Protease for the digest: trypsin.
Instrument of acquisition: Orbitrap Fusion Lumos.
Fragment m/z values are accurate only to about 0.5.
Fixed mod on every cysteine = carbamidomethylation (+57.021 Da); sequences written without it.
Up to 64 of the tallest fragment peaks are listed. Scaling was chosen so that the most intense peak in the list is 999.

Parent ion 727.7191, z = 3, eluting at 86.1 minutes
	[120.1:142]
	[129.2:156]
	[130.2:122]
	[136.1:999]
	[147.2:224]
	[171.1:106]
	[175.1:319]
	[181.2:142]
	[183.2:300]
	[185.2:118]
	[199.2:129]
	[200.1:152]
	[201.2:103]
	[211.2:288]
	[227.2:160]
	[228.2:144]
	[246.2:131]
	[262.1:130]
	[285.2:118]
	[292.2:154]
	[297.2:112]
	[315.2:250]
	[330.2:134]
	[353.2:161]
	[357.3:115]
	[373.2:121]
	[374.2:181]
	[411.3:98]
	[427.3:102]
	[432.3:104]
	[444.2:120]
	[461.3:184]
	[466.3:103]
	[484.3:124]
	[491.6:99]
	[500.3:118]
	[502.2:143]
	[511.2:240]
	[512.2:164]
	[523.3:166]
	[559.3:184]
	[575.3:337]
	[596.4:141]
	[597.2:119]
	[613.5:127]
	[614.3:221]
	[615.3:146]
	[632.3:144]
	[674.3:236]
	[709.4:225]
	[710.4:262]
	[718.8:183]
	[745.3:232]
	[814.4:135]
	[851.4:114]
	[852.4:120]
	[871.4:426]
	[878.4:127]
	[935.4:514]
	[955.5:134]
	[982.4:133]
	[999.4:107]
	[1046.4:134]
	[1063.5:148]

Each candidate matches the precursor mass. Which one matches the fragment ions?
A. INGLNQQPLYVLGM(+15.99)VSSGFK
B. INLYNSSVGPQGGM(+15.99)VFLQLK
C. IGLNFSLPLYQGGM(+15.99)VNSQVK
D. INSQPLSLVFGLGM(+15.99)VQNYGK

Option: C; peptide: IGLNFSLPLYQGGM(+15.99)VNSQVK. b and y ions matched in the spectrum: 4 for A, 4 for B, 16 for C and 4 for D.

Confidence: 99%
Assignments: 136.1 imm. Y; 935.4 y9; 575.3 y5; 674.3 y6; 745.3 b7 or b14-H2O 2+; 147.2 y1; 461.3 y4; 718.8 y13 2+; 374.2 y3; 1063.5 y10; 632.3 b6; 120.1 imm. F; 955.5 b9; 246.2 y2; 878.4 y8; 444.2 y4-NH3; 171.1 b2; 411.3 y7 2+